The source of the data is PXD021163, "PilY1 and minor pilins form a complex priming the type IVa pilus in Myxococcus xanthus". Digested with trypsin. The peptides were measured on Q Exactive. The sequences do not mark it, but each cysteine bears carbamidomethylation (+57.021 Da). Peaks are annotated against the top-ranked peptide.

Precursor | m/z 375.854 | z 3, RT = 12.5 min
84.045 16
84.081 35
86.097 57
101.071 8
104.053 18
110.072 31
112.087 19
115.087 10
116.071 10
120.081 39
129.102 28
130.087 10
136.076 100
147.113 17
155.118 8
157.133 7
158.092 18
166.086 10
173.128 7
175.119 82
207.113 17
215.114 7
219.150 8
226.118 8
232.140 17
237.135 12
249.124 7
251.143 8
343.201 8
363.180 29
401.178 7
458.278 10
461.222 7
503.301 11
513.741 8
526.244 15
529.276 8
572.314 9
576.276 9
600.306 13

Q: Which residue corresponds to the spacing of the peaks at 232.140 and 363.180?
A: Taking the difference yields 131.040, in agreement with methionine (M), residue mass 131.040.

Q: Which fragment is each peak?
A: 175.119 y1 +R | 232.140 y2 +G | 363.180 y3 +M | 526.244 y4 +Y | 513.741 y9++ | 529.276 b5 | 600.306 b6 +A | 158.092 y1-NH3 | 215.114 y2-NH3 | 572.314 a6 | 104.053 imm(M) | 112.087 imm(R-NH3) | 136.076 imm(Y)

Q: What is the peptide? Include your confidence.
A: VDRSAAYMGR [99%]

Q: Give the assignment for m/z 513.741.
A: At m/z 513.741 the ion is y9++, which denotes the last 9 residues (DRSAAYMGR), charge 2+.

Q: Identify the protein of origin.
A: S-adenosylmethionine synthase (metK, Q1CY83), residues 269 to 278.